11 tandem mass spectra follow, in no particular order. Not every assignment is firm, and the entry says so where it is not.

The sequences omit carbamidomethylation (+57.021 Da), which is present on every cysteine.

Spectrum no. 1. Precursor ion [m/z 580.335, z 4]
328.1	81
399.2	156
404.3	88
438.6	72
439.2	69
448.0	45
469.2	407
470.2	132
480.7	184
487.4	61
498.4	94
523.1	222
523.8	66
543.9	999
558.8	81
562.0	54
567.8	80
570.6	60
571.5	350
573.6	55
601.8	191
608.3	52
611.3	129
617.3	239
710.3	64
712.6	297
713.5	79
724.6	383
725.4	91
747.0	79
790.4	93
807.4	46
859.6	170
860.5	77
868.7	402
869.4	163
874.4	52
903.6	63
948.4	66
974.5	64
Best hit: KHLAPFLPSHPVVPTGGIPQPK selected as M+1 (60%)
Fragment ions: y8²⁺ = 399.2, b7²⁺ = 404.3, y4 = 469.2, y4 13C = 470.2, b13²⁺ = 712.6, b21³⁺ = 724.6, y15-H2O²⁺ = 747.0, b7-NH3 = 790.4, b7 = 807.4, b17-H2O²⁺ = 859.6, b17²⁺ = 868.7, b9-NH3 = 974.5

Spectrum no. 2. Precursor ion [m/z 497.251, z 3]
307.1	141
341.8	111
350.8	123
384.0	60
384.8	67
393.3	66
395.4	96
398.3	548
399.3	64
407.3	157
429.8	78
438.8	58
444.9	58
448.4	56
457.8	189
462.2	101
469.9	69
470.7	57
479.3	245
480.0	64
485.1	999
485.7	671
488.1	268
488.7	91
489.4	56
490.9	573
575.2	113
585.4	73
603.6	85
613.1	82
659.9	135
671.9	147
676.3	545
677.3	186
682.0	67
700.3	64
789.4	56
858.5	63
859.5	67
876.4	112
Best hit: HM(+15.99)TVQSLTEEGLK selected as M+1 (99%)
Fragment ions: b5²⁺ = 307.1, b6-H2O²⁺ = 341.8, b6²⁺ = 350.8, y7²⁺ = 395.4, b7-H2O²⁺ = 398.3, b7²⁺ = 407.3, y8²⁺ = 438.8, b8²⁺ = 457.8, b4 = 485.1, parent-H2O³⁺ = 490.9, y5 = 575.2, b5 = 613.1, b12²⁺ = 671.9, y6 or y12²⁺ = 676.3, b6 = 700.3, y7 = 789.4, y8-H2O = 858.5, y8 = 876.4

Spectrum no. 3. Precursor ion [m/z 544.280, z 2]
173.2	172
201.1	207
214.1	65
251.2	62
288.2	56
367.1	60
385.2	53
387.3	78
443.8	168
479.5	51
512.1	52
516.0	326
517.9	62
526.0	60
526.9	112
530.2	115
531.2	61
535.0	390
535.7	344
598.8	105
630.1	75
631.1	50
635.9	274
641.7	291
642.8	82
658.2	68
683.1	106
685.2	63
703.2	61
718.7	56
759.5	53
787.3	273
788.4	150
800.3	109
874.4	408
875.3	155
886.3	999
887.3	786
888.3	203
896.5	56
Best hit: TVVEQYYGK selected as M+1 (90%)
Fragment ions: a2 = 173.2, b2 = 201.1, y3 = 367.1, y6-H2O²⁺ = 385.2, y7²⁺ = 443.8, y4 = 530.2, parent-H2O²⁺ = 535.0, parent-NH3²⁺ = 535.7, y5 = 658.2, b6-NH3 = 703.2, y6 = 787.3, y6 13C = 788.4, y7 = 886.3

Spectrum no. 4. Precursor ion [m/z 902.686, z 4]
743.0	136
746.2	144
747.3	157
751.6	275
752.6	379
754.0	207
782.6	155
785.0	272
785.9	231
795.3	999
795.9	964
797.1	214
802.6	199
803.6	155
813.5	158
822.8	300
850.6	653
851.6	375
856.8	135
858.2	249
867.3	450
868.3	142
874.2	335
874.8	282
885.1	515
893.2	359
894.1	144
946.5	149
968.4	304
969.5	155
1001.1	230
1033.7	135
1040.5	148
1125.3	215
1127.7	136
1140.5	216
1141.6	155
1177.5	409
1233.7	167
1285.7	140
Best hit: TAVHDFTGHQTYTELPGHNFVLTATFEEVESK selected as M+2 (85%)
Fragment ions: b14²⁺ = 795.3, b22³⁺ = 822.8, y7 = 867.3, y7 13C = 868.3, y8 = 968.4, y8 13C = 969.5, b20²⁺ = 1127.7, y10 = 1140.5, y10 13C = 1141.6, b21²⁺ or b11-H2O = 1177.5, b22²⁺ = 1233.7

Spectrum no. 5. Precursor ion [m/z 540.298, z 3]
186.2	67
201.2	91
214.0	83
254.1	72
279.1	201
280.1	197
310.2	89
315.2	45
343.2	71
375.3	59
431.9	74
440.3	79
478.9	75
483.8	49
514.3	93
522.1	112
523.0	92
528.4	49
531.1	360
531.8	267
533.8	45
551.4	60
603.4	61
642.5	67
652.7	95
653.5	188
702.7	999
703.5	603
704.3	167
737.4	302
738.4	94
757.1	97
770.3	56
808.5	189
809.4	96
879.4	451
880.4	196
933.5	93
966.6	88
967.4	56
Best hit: NVVVEEASKFPELR selected as M+2 (30%)
Fragment ions: a2 = 186.2, b2 = 214.0, b9²⁺ = 478.9, y4 = 514.3, parent-H2O³⁺ = 533.8, y10²⁺ = 603.4, y11²⁺ = 652.7, y12²⁺ = 702.7

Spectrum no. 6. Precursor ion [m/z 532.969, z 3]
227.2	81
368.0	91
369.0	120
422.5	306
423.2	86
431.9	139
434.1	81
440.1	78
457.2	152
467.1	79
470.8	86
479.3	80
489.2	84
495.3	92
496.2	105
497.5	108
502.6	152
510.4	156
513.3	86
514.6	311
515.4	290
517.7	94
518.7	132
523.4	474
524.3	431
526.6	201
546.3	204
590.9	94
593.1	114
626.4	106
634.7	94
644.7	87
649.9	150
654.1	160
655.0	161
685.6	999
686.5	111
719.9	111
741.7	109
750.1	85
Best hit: LLALHEGDKPYAIR selected as M+1 (99%)
Fragment ions: b2 = 227.2, b7²⁺ = 368.0, y7²⁺ = 431.9, b9²⁺ or y13-H2O³⁺ = 489.2, y11²⁺ = 649.9, b12²⁺ = 655.0, y12²⁺ = 685.6

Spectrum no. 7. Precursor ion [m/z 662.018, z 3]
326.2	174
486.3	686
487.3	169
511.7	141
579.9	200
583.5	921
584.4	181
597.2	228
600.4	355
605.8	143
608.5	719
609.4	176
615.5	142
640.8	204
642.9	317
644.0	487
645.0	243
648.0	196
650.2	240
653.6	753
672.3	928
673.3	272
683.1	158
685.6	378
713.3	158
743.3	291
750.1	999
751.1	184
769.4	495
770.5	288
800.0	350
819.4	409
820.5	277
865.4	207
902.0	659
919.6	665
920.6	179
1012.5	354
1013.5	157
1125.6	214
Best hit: RVN(+0.98)GIDIPLDAFGEPLEK (80%)
Fragment ions: y4 = 486.3, y4 13C = 487.3, b11²⁺ = 583.5, y11²⁺ = 608.5, y5 = 615.5, b12-H2O²⁺ = 648.0, y6 = 672.3, y6 13C = 673.3, b13²⁺ = 685.6, b14²⁺ = 750.1, b7 = 769.4, b7 13C = 770.5, y7 = 819.4, y7 13C = 820.5, y16²⁺ = 865.4, b17²⁺ = 919.6

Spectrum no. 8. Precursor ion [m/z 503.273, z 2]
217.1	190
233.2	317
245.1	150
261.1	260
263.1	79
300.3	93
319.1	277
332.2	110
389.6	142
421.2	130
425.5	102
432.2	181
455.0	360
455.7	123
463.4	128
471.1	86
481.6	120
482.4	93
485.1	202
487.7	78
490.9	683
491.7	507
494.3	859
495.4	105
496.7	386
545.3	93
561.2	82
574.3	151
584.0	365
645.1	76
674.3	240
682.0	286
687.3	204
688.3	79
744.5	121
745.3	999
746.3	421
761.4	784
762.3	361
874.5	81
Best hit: MLSELLGSR (99%)
Fragment ions: a2 = 217.1, b2 = 245.1, y3 = 319.1, b3 = 332.2, y4 = 432.2, parent-H2O²⁺ = 494.3, y5 = 545.3, b5 = 574.3, y6 = 674.3, b6 = 687.3, b6 13C = 688.3, y7 = 761.4, y7 13C = 762.3, y8 = 874.5

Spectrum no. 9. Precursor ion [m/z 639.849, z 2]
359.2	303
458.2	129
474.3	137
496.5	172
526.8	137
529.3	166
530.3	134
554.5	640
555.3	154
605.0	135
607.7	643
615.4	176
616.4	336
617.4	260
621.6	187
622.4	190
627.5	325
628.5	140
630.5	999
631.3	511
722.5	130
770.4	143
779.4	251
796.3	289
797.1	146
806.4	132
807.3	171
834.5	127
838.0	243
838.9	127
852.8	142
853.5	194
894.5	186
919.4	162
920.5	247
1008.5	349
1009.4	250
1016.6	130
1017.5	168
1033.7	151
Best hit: GIVNDYSAVLAR selected as M+1 (99%)
Fragment ions: y3 = 359.2, y4 = 458.2, y5 = 529.3, y10²⁺ = 554.5, y6 = 616.4, parent-H2O²⁺ = 630.5, y7 = 779.4, y8 = 894.5, b9 = 919.4, y9 = 1008.5, y9 13C = 1009.4

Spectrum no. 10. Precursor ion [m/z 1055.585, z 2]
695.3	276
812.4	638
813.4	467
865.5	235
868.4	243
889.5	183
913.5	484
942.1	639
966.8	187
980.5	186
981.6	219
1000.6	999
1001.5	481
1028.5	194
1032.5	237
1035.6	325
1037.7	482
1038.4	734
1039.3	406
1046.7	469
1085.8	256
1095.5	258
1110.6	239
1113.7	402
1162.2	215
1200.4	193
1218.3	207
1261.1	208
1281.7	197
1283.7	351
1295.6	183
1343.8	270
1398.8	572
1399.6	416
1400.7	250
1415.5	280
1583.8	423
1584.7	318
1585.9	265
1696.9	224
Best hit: QVWIGQN(+0.98)GLLSTPAVSAVIR (90%)
Fragment ions: b6-NH3 = 695.3, y8 = 812.4, y9 = 913.5, y18²⁺ = 942.1, b9-NH3 = 980.5, y10 = 1000.6, y10 13C = 1001.5, parent-H2O²⁺ = 1046.7, b10 = 1110.6, y11 = 1113.7, b12-NH3 = 1281.7, y13 = 1283.7, y14 = 1398.8, y14 13C = 1399.6, y16 = 1583.8, y16 13C = 1584.7, y17 = 1696.9

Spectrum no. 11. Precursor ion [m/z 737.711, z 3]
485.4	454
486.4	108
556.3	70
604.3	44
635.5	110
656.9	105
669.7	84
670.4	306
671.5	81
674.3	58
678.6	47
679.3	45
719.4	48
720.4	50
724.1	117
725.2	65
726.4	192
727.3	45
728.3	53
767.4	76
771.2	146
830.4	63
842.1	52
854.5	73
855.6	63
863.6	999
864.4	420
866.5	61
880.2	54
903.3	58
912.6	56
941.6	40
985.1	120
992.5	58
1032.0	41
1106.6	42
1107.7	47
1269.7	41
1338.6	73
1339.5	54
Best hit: AIGFIDDM(+15.99)INYSLANAPLQK selected as M+1 (90%)
Fragment ions: y4 = 485.4, y4 13C = 486.4, y5 = 556.3, b11²⁺ = 635.5, b12-H2O²⁺ = 669.7, y6 = 670.4, y6 13C = 671.5, b13-H2O²⁺ = 726.4, b14²⁺ = 771.2, y8 = 854.5, b16²⁺ = 863.6, y9 = 941.6, y17²⁺ = 985.1, b9 = 992.5, b10 = 1106.6, b11 = 1269.7

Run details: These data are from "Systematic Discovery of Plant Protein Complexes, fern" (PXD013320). The material is from Ceratopteris richardii. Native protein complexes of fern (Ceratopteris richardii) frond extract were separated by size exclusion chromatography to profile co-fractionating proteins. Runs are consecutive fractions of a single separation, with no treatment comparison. The proteins had been digested by trypsin. Mass spectrometer used: Orbitrap Fusion. Fragment m/z values are accurate only to about 0.5.